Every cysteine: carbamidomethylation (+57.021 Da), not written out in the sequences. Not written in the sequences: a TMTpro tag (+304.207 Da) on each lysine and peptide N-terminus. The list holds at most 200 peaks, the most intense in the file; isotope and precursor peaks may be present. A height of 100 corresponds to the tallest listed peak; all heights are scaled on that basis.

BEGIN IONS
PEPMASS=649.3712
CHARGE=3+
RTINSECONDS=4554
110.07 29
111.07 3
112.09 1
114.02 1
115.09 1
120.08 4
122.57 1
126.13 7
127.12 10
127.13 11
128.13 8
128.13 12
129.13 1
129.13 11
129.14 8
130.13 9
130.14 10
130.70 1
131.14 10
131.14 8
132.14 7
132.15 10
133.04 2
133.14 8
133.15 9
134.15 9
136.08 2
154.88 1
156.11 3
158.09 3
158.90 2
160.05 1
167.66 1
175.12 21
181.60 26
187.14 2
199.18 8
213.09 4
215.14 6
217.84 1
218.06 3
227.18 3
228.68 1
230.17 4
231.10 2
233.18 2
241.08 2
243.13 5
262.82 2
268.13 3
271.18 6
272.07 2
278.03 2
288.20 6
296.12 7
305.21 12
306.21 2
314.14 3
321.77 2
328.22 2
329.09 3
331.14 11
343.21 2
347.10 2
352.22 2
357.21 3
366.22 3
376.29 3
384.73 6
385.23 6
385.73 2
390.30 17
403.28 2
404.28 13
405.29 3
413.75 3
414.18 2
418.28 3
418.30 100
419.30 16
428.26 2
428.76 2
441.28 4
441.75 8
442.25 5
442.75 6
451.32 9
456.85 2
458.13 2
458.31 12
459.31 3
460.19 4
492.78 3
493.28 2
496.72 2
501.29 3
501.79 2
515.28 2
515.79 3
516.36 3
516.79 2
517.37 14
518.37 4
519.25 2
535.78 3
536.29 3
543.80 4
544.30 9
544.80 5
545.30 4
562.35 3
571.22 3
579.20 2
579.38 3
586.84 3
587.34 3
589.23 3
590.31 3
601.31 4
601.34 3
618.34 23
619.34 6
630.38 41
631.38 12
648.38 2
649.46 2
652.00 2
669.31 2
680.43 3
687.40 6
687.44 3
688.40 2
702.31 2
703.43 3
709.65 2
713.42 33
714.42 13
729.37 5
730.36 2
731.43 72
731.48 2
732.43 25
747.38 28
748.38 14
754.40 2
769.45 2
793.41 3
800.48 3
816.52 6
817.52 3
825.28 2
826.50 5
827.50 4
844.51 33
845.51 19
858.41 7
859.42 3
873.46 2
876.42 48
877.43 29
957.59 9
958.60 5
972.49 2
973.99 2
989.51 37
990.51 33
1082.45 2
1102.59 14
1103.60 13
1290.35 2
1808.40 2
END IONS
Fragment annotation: 112.09 immonium R-NH3, 126.13 reporter, 127.12 reporter, 127.13 reporter, 128.13 reporter, 128.13 reporter, 129.13 reporter, 129.13 reporter, 129.14 reporter, 130.13 reporter, 130.14 reporter, 131.14 reporter, 131.14 reporter, 132.14 reporter, 132.15 reporter, 133.04 immonium C(cam), 133.14 reporter, 133.15 reporter, 134.15 reporter, 158.09 y1-NH3, 175.12 y1, 187.14 internal TL-CO, 199.18 internal LL-CO, 213.09 internal PD, 215.14 internal TL, 218.06 internal CG, 227.18 internal LL, 243.13 internal LE, 271.18 y2-NH3, 288.20 y2, 296.12 internal PDT-H2O, 305.21 whole tag, 314.14 internal PDT, 329.09 internal ECG-H2O, 331.14 internal CGL, 347.10 internal ECG, 390.30 a1, 418.30 b1, 419.30 b1 isotope, 441.28 y4-NH3, 458.31 y4, 459.31 y4 isotope, 460.19 internal ECGL, 601.31 y5-NH3, 618.34 y5, 619.34 y5 isotope, 630.38 b3, 631.38 b3 isotope, 703.43 a4, 713.42 b4-H2O, 714.42 b4-H2O isotope, 729.37 y6-H2O, 730.36 y6-NH3, 731.43 b4, 732.43 b4 isotope, 747.38 y6, 748.38 y6 isotope, 816.52 a5, 817.52 a5 isotope, 826.50 b5-H2O, 827.50 b5-H2O isotope, 844.51 b5, 845.51 b5 isotope, 858.41 y7-H2O, 859.42 y7-H2O isotope, 876.42 y7, 877.43 y7 isotope, 957.59 b6, 958.60 b6 isotope, 972.49 y8-NH3, 989.51 y8, 990.51 y8 isotope, 1102.59 y9, 1103.60 y9 isotope
Matches: {"LPDTLLLEECGLLR": "99%"}
PTMs: only the fixed ones
Mass error: +2.0 ppm
Bonds covered: 11 of 13
From protein: Catechol O-methyltransferase (Comt, O88587)
Location: 191-204
Specificity: one end was not made by the enzyme
Order not shown by the fragments: P2-D3, G11-L12

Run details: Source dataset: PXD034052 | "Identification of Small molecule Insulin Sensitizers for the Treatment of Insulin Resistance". Sample species: Mus musculus. Recorded for this sample: multiplex: pooled TMTpro-16plex channels of mixed experimental conditions. Peptides were generated by digestion with trypsin. Precursors were fragmented using HCD; instrument: Orbitrap Eclipse.